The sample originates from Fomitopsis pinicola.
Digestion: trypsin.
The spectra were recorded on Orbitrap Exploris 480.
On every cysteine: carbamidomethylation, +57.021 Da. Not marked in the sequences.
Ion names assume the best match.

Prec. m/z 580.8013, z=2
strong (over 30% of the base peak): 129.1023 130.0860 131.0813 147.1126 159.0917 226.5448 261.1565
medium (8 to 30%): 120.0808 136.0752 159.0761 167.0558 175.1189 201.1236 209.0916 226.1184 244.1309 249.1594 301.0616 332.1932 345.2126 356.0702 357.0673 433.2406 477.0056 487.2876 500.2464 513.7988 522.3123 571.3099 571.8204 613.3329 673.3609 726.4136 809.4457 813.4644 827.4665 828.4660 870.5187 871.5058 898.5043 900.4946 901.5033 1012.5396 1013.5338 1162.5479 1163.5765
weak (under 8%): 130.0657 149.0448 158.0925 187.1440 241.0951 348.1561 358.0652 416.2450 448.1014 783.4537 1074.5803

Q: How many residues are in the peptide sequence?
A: The peptide is 11 residues long.

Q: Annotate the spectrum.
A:
y1+	147.1126
y3+	345.2126
y4+	416.2450
y5+	487.2876
y6+	673.3609
b2+	159.0761
y1-H2O+	129.1023
y1-NH3+	130.0860
a2+	131.0813
Imm-W	159.0917

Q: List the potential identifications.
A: SATDLWAAPTK, probability 0.99

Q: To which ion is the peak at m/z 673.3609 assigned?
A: m/z 673.3609 is due to y6+, that is, the last 6 residues (WAAPTK), charge 1+.

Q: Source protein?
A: NADP-dependent oxidoreductase domain-containing protein (FOMPIDRAFT_1026254, S8EXJ8, Fomitopsis schrenkii), residues 257 to 267.

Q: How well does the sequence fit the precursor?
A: Error +0.6 ppm vs. calculated m/z 580.8009.